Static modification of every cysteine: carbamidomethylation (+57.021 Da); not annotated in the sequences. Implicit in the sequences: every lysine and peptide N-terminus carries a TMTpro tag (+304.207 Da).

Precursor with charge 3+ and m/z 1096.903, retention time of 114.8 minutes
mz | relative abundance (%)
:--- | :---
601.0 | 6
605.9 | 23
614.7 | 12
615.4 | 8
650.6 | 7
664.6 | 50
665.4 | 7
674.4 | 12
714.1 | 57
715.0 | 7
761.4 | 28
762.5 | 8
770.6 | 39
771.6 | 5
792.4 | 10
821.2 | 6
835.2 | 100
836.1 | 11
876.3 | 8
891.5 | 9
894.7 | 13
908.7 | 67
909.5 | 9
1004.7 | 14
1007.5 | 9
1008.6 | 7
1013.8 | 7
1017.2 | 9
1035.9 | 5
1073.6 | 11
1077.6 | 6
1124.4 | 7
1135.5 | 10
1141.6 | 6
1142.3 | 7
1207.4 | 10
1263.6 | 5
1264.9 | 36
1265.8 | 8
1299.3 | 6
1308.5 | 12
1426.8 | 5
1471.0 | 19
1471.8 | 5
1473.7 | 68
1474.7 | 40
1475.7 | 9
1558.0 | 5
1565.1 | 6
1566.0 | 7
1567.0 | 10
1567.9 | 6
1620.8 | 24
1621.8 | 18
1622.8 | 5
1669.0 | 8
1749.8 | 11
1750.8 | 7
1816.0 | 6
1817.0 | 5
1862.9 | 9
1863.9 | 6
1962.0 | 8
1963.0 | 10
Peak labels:
  614.7 b8++
  664.6 b9++
  674.4 y6+
  714.1 b10++
  761.4 y7+
  762.5 y7+ M+1
  770.6 b11++
  792.4 b4+
  835.2 b12++
  876.3 y8+
  891.5 b5+
  908.7 b13++
  1004.7 b6+ or b15-H2O++
  1007.5 y9+
  1008.6 y9+ M+1
  1013.8 b15++
  1073.6 b7-H2O+
  1077.6 b16++
  1135.5 y10+
  1141.6 b17++
  1207.4 b18++
  1263.6 y11+
  1264.9 b19++
  1299.3 b20-H2O++
  1308.5 b20++
  1426.8 b10+
  1471.0 b23++
  1473.7 y13+
  1474.7 y13+ M+1
  1558.0 b25++
  1620.8 y14+
  1621.8 y14+ M+1
  1669.0 b12+
  1749.8 y15+
  1750.8 y15+ M+1
  1816.0 b13+
  1817.0 b13+ M+1
  1862.9 y16+
  1863.9 y16+ M+1
  1962.0 y17+
  1963.0 y17+ M+1
Top hit: EVMQVLSHVVLEFPLQQMDSPLDSSR
Chance of being right: 0.99
Other candidates: none
Molecular formula: C138[13C]7H235N35[15N]2O45S2; Calculated monoisotopic mass: 3287.6855 Da; Backbone bonds with an ion: 16 of 25; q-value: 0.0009; Source protein: Translation initiation factor eIF2B subunit epsilon (EIF2B5, Q13144); Taxon: Homo sapiens; Measured neutral mass: 3287.687 Da; Residues the ladder does not order: E1-Q4, L6-H8, P14-L15, P21-D23

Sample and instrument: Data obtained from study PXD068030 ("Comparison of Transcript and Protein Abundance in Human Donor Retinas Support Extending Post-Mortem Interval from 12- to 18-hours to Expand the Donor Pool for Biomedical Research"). Origin (species): Homo sapiens. Conditions of this sample: material: retina (macular punch inferior to fovea); mixed in multiplex: post-mortem interval 12 h and 18 h, 7 donors; fraction: high pH fraction 33% acetonitrile. The digesting enzyme was trypsin. The peptide ions were fragmented by CID; the mass spectrometer was Orbitrap Eclipse. Fragment tolerance: 0.5 m/z.